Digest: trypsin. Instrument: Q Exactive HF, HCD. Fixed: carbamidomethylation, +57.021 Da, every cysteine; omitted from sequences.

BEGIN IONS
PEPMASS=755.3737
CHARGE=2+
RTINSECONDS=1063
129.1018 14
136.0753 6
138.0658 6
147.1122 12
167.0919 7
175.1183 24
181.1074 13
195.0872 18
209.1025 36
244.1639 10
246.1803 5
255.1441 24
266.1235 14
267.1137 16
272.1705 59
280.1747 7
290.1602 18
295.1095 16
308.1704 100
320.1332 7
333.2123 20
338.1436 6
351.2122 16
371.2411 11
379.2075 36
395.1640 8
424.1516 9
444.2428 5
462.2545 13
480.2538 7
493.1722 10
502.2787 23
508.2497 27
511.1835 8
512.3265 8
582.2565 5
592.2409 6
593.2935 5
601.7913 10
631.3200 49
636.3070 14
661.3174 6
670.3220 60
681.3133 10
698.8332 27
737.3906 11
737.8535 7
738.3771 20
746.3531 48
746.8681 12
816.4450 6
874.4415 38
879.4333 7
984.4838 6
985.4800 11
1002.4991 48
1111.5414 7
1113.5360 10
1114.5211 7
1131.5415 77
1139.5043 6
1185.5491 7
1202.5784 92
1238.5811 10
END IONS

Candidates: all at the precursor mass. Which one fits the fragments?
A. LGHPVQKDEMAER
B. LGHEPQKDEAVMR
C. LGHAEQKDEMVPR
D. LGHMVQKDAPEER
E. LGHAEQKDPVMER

Result: C, LGHAEQKDEMVPR.

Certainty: confident, 99%
Marked peaks: 175.1183 [y1] | 272.1705 [y2] | 371.2411 [y3] | 502.2787 [y4] | 631.3200 [y5] | 746.3531 [y6] | 874.4415 [y7] | 1002.4991 [y8] | 1131.5415 [y9] | 1202.5784 [y10] | 601.7913 [y10²⁺] | 670.3220 [y11²⁺] | 698.8332 [y12²⁺] | 308.1704 [b3] | 379.2075 [b4] | 508.2497 [b5] | 636.3070 [b6] | 879.4333 [b8] | 1139.5043 [b10] | 1238.5811 [b11] | 255.1441 [y2-NH3] | 984.4838 [y8-H2O] | 985.4800 [y8-NH3] | 1113.5360 [y9-H2O] | 1114.5211 [y9-NH3] | 1185.5491 [y10-NH3] | 661.3174 [y11-H2O²⁺] | 290.1602 [b3-H2O] | 280.1747 [a3] | 351.2122 [a4] | 480.2538 [a5] | 746.8681 [parent-NH3²⁺] | 167.0919 [int GH-CO] | 181.1074 [int HA-CO] | 195.0872 [int GH] | 209.1025 [int HA] | 266.1235 [int GHA] | 320.1332 [int HAE-H2O] | 338.1436 [int HAE] | 395.1640 [int GHAE]